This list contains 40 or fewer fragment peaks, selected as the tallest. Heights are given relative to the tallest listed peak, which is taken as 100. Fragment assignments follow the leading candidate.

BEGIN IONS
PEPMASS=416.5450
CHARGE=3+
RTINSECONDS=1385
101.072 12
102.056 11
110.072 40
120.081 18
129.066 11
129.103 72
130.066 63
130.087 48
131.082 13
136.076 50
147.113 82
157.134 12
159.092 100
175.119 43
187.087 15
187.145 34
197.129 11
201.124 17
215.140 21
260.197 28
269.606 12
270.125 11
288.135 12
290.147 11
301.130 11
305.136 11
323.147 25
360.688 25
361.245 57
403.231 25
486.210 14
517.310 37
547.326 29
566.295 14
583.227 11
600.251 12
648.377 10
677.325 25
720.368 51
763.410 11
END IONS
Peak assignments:
- imm Q, 101.07
- imm H, 110.07
- y1-H2O, 129.10
- y1-NH3, 130.09
- imm Y, 136.08
- y1, 147.11
- imm W, 159.09
- int TL-CO, 187.15
- int TL-H2O, 197.13
- int TL, 215.14
- y2, 260.20
- int TW-H2O, 270.13
- int TW, 288.14
- int HY, 301.13
- b3-H2O, 305.14
- b3, 323.15
- y3, 361.25
- b4, 486.21
- y4, 547.33
- b5-NH3, 583.23
- b5, 600.25
- y5, 648.38
First choice: GQHYNTWTLK
Confidence: secure
Modifications: none
Chemical formula: C57H82N16O16
Monoisotopic mass: 1246.6095 Da
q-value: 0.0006
From protein: Epididymal sperm-binding protein 1-like (LOC116287957, A0A6P8HCV8)
Observed mass: 1246.613 Da
Order not fixed by the main ion series: G1-H3

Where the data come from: Material from Actinia fragacea was analysed. Experimental condition: extract: SDT buffer protein extract, trypsin digest. Digestion: trypsin. Acquired on Q Exactive HF with HCD.